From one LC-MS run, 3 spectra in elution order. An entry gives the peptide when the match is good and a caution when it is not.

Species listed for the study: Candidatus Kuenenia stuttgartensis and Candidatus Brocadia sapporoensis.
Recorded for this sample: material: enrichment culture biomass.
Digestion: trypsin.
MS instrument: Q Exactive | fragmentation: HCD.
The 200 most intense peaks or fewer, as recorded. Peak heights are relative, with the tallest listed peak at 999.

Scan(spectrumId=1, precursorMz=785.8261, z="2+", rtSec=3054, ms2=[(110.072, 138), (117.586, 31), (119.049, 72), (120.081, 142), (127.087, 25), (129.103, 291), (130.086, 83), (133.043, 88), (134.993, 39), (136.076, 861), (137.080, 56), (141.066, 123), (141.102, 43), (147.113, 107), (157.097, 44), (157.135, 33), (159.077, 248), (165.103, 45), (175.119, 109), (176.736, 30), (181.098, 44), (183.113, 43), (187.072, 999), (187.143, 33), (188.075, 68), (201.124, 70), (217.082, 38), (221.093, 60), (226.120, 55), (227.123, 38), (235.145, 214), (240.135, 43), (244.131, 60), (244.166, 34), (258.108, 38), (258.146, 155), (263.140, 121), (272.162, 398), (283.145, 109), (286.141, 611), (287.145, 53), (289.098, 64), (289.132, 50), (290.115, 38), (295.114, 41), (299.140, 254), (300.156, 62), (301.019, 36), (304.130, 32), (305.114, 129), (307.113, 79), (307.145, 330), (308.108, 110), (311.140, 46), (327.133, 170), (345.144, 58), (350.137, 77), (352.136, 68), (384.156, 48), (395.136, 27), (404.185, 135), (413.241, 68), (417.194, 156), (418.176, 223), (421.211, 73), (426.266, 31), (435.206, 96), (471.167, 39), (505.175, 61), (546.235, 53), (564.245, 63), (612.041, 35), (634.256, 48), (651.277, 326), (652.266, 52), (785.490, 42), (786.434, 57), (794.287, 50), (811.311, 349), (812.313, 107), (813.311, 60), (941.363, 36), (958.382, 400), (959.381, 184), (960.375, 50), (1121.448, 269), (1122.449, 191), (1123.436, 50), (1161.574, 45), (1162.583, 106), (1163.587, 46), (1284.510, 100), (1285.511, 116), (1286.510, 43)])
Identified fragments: 120.081 is imm F, 129.103 is y1-H2O, 130.086 is y1-NH3, 133.043 is imm C(cam), 136.076 is imm Y, 137.080 is imm Y M+1, 147.113 is y1, 159.077 is a2, 187.072 is b2, 188.075 is b2 M+1, 217.082 is internal SE, 235.145 is internal VY-CO, 258.108 is internal EQ, 258.146 is a3, 263.140 is internal VY, 283.145 is internal YF-CO, 286.141 is b3, 287.145 is b3 M+1, 289.098 is internal QC[+57.0215], 289.132 is y2-H2O, 290.115 is y2-NH3, 299.140 is internal YY-CO, 307.145 is y2, 308.108 is internal FC[+57.0215], 311.140 is internal YF, 327.133 is internal YY, 345.144 is internal SEQ, 417.194 is y3-H2O, 418.176 is y3-NH3, 435.206 is y3, 505.175 is internal C[+57.0215]SEQ, 546.235 is y4-H2O, 564.245 is y4, 634.256 is y5-NH3, 651.277 is y5, 794.287 is y6-NH3, 811.311 is y6, 812.313 is y6 M+1, 813.311 is y6 M+2, 941.363 is y7-NH3, 958.382 is y7, 959.381 is y7 M+1, 1121.448 is y8, 1122.449 is y8 M+1, 1284.510 is y9, 1285.511 is y9 M+1, 1286.510 is y9 M+2
Proposed peptide: GEVYYFC[+57.0215]SEQC[+57.0215]K selected as M+1 [0.99]
Formula: C68H96N16O23S2; Neutral mass: 1569.638 Da (M+1 peak)

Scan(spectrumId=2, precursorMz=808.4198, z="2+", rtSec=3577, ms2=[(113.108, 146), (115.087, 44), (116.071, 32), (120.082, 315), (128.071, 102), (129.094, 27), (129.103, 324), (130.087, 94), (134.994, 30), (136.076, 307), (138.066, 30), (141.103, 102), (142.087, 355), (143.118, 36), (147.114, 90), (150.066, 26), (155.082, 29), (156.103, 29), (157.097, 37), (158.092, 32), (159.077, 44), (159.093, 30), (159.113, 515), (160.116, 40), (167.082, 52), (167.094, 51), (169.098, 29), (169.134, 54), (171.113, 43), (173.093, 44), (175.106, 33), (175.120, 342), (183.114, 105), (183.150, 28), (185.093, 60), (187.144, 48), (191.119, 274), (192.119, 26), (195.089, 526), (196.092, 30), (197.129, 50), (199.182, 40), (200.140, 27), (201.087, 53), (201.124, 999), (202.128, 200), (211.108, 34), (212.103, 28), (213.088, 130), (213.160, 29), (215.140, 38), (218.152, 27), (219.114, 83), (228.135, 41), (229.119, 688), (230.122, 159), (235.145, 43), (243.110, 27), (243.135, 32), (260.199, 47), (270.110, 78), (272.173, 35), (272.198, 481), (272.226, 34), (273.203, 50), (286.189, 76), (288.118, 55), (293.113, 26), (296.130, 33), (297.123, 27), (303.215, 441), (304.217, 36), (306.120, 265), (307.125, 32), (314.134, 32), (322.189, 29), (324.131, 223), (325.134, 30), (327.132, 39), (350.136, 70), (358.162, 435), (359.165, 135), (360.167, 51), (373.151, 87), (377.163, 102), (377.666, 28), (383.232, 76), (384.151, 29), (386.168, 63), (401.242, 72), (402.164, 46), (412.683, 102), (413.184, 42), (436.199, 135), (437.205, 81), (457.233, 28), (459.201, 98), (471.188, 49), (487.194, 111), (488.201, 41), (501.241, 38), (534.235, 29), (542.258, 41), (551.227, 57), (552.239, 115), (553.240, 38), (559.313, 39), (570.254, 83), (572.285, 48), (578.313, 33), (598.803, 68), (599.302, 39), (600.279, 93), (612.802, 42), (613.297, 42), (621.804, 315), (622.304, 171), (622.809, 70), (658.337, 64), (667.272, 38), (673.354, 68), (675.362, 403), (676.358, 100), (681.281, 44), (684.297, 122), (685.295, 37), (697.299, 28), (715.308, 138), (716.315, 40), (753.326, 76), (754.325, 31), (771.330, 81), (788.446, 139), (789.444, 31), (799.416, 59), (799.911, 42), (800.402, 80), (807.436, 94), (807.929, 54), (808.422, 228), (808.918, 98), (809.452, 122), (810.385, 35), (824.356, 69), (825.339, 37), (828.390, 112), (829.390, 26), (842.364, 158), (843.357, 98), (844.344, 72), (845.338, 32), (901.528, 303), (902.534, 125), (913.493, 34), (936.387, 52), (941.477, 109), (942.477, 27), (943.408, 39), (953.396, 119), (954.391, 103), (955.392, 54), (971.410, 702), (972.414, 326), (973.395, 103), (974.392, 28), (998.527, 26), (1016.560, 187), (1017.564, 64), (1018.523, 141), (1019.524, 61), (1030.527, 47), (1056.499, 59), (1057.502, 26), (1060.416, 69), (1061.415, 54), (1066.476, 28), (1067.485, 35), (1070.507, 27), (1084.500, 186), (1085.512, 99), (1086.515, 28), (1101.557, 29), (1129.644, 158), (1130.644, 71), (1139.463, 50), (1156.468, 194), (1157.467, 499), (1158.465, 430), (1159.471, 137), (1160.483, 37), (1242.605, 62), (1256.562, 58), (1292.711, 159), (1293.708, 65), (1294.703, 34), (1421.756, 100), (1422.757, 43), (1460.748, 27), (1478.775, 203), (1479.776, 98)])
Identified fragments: 136.076 is imm Y, 158.092 is y1-NH3, 159.093 is imm W, 167.094 is a2, 175.120 is y1, 195.089 is b2, 196.092 is b2 M+1, 286.189 is y2-NH3, 303.215 is y2, 304.217 is y2 M+1, 306.120 is b3-H2O, 307.125 is b3-H2O M+1, 324.131 is b3, 325.134 is b3 M+1, 350.136 is internal GEY, 358.162 is b6²⁺, 373.151 is internal PGW[+31.9898], 459.201 is a4, 487.194 is b4, 488.201 is b4 M+1, 572.285 is a5, 578.313 is y4, 600.279 is b5, 658.337 is y5-NH3, 675.362 is y5, 697.299 is b6-H2O, 715.308 is b6, 716.315 is b6 M+1, 788.446 is y6, 789.444 is y6 M+1, 799.416 is prec-H2O²⁺, 799.911 is prec-H2O²⁺ M+1, 800.402 is a7, 808.422 is prec²⁺, 808.918 is prec²⁺ M+1, 810.385 is b7-H2O, 828.390 is b7, 829.390 is b7 M+1, 901.528 is y7, 902.534 is y7 M+1, 941.477 is b8, 942.477 is b8 M+1, 1016.560 is y8, 1017.564 is y8 M+1, 1129.644 is y9, 1130.644 is y9 M+1, 1292.711 is y10, 1293.708 is y10 M+1, 1294.703 is y10 M+2, 1421.756 is y11, 1422.757 is y11 M+1, 1460.748 is y12-H2O, 1478.775 is y12, 1479.776 is y12 M+1
Proposed peptide: HGEYLDLLPGW[+31.9898]KR [0.85]
Formula: C74H110N20O21; Neutral mass: 1614.825 Da

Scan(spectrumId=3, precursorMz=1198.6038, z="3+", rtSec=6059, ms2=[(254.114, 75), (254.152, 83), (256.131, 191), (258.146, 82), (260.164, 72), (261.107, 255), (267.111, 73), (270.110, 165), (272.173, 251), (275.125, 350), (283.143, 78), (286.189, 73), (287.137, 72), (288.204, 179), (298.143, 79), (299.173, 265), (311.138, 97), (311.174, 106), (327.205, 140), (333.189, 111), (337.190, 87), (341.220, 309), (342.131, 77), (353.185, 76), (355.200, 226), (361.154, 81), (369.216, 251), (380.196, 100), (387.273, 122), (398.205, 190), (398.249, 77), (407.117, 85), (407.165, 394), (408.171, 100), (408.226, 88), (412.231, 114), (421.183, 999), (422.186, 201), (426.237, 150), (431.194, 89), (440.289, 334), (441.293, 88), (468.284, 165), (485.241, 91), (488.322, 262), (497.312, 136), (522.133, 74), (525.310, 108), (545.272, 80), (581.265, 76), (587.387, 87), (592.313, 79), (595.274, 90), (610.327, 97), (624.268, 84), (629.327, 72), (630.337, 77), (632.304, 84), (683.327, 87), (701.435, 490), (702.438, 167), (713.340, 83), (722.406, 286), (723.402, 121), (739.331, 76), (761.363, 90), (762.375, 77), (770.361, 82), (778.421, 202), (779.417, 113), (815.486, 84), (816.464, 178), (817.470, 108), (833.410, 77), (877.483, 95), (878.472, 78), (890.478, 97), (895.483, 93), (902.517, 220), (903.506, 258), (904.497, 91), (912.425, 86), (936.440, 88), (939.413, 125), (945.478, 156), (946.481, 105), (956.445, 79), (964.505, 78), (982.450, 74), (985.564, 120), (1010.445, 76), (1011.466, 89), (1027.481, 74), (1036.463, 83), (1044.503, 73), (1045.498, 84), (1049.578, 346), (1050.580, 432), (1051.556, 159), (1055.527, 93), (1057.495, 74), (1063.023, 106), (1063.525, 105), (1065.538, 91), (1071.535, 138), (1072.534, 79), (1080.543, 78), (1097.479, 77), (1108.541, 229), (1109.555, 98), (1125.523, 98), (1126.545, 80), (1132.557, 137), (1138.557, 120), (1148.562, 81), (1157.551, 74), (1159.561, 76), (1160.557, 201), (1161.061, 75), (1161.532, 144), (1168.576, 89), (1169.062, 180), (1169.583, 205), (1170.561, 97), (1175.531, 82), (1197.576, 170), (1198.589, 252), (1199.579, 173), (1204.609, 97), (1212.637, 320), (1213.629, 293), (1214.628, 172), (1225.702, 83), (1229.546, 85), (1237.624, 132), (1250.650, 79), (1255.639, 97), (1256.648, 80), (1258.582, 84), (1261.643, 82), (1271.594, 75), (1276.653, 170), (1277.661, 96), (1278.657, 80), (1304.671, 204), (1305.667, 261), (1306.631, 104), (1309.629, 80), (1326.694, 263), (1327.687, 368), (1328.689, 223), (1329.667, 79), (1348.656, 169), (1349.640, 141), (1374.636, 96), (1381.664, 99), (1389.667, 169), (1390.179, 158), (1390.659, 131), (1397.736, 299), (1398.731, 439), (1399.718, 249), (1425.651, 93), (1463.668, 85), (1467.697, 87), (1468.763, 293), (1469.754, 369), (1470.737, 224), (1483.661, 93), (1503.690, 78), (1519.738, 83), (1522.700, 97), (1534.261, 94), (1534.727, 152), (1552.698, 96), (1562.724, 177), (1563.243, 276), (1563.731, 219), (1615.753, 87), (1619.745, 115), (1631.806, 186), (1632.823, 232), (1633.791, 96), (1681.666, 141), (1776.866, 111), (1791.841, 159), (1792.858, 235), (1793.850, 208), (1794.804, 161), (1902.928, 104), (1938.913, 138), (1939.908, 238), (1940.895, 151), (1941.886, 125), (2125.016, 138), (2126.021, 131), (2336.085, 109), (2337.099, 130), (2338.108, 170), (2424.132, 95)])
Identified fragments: 256.131 is internal PTG, 270.110 is internal PDG, 288.204 is y2, 327.205 is a4, 337.190 is b4-H2O, 355.200 is b4, 361.154 is internal C[+57.0215]LS, 369.216 is internal PTGL, 387.273 is y3, 398.205 is internal PDGK, 426.237 is internal PTGLG, 440.289 is a5, 441.293 is a5 M+1, 468.284 is b5, 488.322 is y4, 497.312 is a6, 525.310 is b6, 545.272 is internal PDGKF, 587.387 is y5, 701.435 is y6, 702.438 is y6 M+1, 778.421 is b9-H2O, 816.464 is y7, 817.470 is y7 M+1, 877.483 is b10-H2O, 895.483 is b10, 903.506 is y8, 1050.580 is y9, 1055.527 is b11, 1063.023 is y18²⁺, 1063.525 is y18²⁺ M+1, 1160.557 is y20-NH3²⁺, 1161.061 is y20-NH3²⁺ M+1, 1169.062 is y20²⁺, 1237.624 is b13-H2O, 1255.639 is b13, 1256.648 is b13 M+1, 1271.594 is b24²⁺, 1327.687 is y11, 1328.689 is y11 M+1, 1381.664 is y12-NH3, 1389.667 is y24-H2O²⁺, 1390.179 is y24-H2O²⁺ M+1, 1398.731 is y12, 1467.697 is b15, 1469.754 is y13, 1552.698 is b29²⁺, 1562.724 is y28²⁺, 1632.823 is y14, 1792.858 is y15, 1793.850 is y15 M+1, 1939.908 is y16, 2125.016 is y18, 2126.021 is y18 M+1, 2424.132 is y21
Proposed peptide: VPTGLGPSSVC[+57.0215]LSPDGKFC[+57.0215]YAANYFSN[+0.9840]NVTVIR selected as M+2 [0.65]; or VPTGLGPSSVC[+57.0215]LSPDGKFC[+57.0215]YAAN[+0.9840]YFSNNVTVIR selected as M+2 [0.25]
Neutral mass: 3592.790 Da (M+2 peak)